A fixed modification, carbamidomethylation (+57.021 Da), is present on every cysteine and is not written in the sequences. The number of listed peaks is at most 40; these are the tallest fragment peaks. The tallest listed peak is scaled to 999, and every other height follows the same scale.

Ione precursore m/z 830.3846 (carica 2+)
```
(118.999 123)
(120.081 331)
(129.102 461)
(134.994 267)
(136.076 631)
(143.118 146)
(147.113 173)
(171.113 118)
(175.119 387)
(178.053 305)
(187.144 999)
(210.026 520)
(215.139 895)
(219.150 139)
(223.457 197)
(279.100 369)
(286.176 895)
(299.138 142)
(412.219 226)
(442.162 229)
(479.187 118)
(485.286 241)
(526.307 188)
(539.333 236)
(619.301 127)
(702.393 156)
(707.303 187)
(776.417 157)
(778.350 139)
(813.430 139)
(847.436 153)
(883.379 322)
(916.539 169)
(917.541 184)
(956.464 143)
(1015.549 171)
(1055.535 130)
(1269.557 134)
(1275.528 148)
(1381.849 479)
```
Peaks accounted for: 883.379 -> y8, 1275.528 -> y11, 215.139 -> b2, 286.176 -> b3, 187.144 -> a2, 479.187 -> int(PHED), 707.303 -> int(PHEDVE), 120.081 -> imm F
Candidate peptides:
  TLAVMNFPHEDVEAS, probability 45%
  other, probability 55%
Measured neutral mass: 1658.755 Da

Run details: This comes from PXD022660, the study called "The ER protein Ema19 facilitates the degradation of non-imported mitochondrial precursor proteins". Organisms in this study: Chlamydomonas reinhardtii and Saccharomyces cerevisiae. Experimental condition: material: cell lysate; medium: full medium with 2% glucose; extract: GFP-Trap co-immunoprecipitation, on-bead tryptic digest. The peptides result from digestion with trypsin. The peptides were measured on Q Exactive HF. The peak lists were processed by MaxQuant, which moves fragments of known charge to their 1+ m/z.